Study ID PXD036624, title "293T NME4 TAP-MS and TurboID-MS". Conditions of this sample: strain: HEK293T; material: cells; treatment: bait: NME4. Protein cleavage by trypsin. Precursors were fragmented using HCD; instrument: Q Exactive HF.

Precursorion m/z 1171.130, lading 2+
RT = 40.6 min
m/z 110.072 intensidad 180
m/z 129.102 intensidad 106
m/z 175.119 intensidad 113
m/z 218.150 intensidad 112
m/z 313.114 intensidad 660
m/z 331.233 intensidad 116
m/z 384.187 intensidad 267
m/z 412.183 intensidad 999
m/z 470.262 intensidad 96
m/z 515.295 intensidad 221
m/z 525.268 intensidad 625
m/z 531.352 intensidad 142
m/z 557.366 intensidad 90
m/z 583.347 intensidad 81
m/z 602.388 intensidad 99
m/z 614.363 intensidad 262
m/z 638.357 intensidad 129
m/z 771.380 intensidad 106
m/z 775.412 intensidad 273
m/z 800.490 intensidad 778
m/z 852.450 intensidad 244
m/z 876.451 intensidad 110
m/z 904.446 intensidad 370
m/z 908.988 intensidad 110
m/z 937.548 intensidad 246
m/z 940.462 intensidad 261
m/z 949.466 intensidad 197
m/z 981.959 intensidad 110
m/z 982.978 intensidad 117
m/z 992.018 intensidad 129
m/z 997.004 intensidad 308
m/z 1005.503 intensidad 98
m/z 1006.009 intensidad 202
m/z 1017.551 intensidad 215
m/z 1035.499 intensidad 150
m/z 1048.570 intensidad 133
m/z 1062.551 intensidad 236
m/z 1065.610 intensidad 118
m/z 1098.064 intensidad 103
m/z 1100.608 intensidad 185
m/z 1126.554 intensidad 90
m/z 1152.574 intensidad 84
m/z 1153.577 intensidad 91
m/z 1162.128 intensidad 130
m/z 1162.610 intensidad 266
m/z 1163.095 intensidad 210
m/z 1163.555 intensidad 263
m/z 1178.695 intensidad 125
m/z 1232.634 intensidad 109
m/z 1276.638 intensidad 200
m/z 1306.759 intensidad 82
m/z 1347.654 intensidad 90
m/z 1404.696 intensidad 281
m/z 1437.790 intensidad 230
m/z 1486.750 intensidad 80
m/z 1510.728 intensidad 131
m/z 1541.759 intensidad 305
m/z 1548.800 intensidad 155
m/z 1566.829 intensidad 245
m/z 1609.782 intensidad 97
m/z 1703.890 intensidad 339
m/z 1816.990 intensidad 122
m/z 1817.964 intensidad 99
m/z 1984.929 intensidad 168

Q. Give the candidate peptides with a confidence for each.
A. [Delta:H(2)C(2)]-DGNVLLHEMQIQHPTASLIAK
Conf.: strong

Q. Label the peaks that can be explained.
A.
- H immonium, 110.072
- y1-H2O, 129.102
- y2, 218.150
- b3, 313.114
- y3, 331.233
- a4, 384.187
- b4, 412.183
- internal-PTASL, 470.262
- b5, 525.268
- y5, 531.352
- internal-PTASLI, 583.347
- y6, 602.388
- b6, 638.357
- b13²⁺, 771.380
- b7, 775.412
- y8, 800.490
- y15²⁺, 852.450
- b8, 904.446
- y16²⁺, 908.988
- y9, 937.548
- b17-H2O²⁺, 940.462
- b17²⁺, 949.466
- b18-H2O²⁺, 997.004
- b18²⁺, 1006.009
- b9, 1035.499
- y10-NH3, 1048.570
- b19²⁺, 1062.551
- y10, 1065.610
- b20²⁺, 1098.064
- y20²⁺, 1100.608
- parent-H2O²⁺, 1162.128
- parent-NH3²⁺, 1162.610
- b10, 1163.555
- y11, 1178.695
- b11, 1276.638
- y12, 1306.759
- b12, 1404.696
- y13, 1437.790
- b13, 1541.759
- y14, 1566.829
- y15, 1703.890
- y16, 1816.990

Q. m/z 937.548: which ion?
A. The peak at m/z 937.548 is y9: the last 9 residues (HPTASLIAK), charge 1+.

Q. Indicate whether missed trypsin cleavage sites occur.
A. Missed cleavages: none.

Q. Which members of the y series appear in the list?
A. y2, y3, y5, y6, y8, y9, y10, y11, y12, y13, y14, y15, y16 and y20.